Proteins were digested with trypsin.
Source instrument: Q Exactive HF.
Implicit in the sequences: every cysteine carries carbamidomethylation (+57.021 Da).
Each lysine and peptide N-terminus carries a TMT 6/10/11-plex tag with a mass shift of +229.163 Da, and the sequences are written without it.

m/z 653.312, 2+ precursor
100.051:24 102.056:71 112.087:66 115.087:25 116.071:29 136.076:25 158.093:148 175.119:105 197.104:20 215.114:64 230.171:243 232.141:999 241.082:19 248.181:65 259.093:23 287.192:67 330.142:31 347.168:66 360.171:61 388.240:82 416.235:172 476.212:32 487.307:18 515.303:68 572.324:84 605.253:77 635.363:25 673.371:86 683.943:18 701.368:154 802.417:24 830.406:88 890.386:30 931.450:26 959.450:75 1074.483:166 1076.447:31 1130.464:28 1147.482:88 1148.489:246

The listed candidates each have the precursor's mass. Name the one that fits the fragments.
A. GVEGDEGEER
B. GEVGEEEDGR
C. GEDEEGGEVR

Choose B, GEVGEEEDGR. Series b and y, matched ions: 4 for A, 14 for B and 4 for C.

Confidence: 99%
Matched peaks: {"102.06": "E immonium", "112.09": "R-NH3 immonium", "158.09": "y1-NH3", "175.12": "y1", "215.11": "y2-NH3", "230.17": "whole tag", "232.14": "y2", "241.08": "internal-EE-H2O", "259.09": "internal-EE", "287.19": "b1", "330.14": "y3-NH3", "347.17": "y3", "388.24": "a2", "416.24": "b2", "476.21": "y4", "487.31": "a3", "515.30": "b3", "572.32": "b4", "605.25": "y5", "673.37": "a5", "701.37": "b5", "802.42": "a6", "830.41": "b6", "890.39": "y8", "959.45": "b7", "1074.48": "b8"}